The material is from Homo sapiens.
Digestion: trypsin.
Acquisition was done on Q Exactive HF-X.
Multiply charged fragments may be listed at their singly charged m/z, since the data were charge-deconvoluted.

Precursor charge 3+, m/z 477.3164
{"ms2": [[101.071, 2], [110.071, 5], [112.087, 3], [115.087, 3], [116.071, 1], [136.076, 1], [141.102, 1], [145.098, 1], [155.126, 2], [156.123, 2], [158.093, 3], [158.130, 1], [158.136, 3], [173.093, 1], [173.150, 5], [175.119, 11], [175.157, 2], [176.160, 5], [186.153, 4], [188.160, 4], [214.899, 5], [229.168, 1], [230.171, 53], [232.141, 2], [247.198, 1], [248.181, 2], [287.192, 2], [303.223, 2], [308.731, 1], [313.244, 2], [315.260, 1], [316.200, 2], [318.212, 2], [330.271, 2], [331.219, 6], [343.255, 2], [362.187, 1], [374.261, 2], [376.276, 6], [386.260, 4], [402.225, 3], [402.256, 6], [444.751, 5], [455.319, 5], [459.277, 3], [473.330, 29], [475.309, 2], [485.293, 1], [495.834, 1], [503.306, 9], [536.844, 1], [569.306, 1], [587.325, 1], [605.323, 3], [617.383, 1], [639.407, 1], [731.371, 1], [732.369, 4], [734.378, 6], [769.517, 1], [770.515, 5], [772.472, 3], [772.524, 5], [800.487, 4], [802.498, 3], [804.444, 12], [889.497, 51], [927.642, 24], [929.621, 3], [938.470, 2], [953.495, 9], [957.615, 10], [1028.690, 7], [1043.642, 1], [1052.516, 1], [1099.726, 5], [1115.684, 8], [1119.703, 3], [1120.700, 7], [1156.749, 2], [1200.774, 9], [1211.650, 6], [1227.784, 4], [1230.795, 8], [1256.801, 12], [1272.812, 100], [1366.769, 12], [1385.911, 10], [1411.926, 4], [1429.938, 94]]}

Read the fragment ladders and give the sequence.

The precursor appears at m/z 477.3164 with charge 3+; its neutral mass is 1428.927 Da.

We read the y series from the C-terminus, starting from water plus a proton (19.018):
y1 376.276: +357.258 = K(+229.16)
y2 473.330: +97.054 = P
y4 927.642: +454.312 = a gap that fits K(+229.16) + P (order open)
y5 1028.690: +101.048 = T
y6 1099.726: +71.036 = A
Subtracting the last y ion from MH+: 330.21 = T with the terminal +229.16

b-ion ladder, read starting at the N-terminus, from a single proton (1.007):
b1 331.219: +330.212 = T with the terminal +229.16
b2 402.256: +71.037 = A
b3 503.306: +101.050 = T
b5 957.615: +454.309 = a gap that fits K(+229.16) + P (order open)
From the end of the b ladder to the whole peptide (MH+, less water): 454.31 = a gap that fits K(+229.16) + P (order open)

Result: [TMT6plex]-TAT<gap 454.309>PK[TMT6plex], incomplete where a mass is shown.

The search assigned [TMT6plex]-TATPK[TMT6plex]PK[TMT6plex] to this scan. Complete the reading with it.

454.309 = PK[TMT6plex] (calculated 454.311)
Total: 1428.927 Da calculated, 1428.927 Da from the precursor.

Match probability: 90%
Fragment assignments:
cleaved tag 230.171
a1 303.223
b1 331.219
a2 374.261
y1 376.276
b2 402.256
y2-H2O 455.319
y2 473.330
a3 475.309
b3-H2O 485.293
b3 503.306
y4 927.642
a5 929.621
b5 957.615
y5 1028.690
y6 1099.726
precursor 1429.938